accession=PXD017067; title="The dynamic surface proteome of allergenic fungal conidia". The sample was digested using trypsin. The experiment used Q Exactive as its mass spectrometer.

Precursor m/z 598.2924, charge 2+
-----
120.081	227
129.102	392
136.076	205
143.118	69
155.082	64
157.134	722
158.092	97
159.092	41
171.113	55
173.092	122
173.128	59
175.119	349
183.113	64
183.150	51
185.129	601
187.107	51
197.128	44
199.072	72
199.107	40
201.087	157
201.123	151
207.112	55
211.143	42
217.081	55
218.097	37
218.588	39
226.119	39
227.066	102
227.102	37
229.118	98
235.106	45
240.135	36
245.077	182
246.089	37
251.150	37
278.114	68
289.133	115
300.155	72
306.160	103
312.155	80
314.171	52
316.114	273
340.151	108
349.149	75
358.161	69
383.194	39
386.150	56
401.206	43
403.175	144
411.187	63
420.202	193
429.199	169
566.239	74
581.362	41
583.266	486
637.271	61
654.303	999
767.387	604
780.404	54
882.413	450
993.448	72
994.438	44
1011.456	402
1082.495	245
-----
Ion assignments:
175.119: y1 +R
306.160: y2 +M
420.202: y3 +N
583.266: y4 +Y
654.303: y5 +A
767.387: y6 +I
882.413: y7 +D
1011.456: y8 +E
1082.495: y9 +A
185.129: b2 +LA
314.171: b3 +E
429.199: b4 +D
158.092: y1-17
289.133: y2-17
403.175: y3-17
566.239: y4-17
637.271: y5-17
993.448: y8-18
994.438: y8-17
411.187: b4-18
157.134: a2
401.206: a4
173.092: AE-28 internal
201.087: AE internal
201.123: DI-28 internal
207.112: AY-28 internal
217.081: ED-28 internal
218.097: NM-28 internal
227.066: ED-18 internal
229.118: DI internal
235.106: AY internal
245.077: ED internal
246.089: NM internal
278.114: YN internal
300.155: DIA internal
316.114: AED internal
340.151: EDI-18 internal
349.149: AYN internal
358.161: EDI internal
136.076: imm Y
Possible sequences:
1. LAEDIAYNMR, probability 99%
Modifications: none; Elemental formula: C51H82N14O17S; Precursor error: -0.1 ppm; Bonds covered: 9 of 9; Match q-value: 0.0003; Observed mass: 1194.570 Da; Residues whose order the peaks leave open: none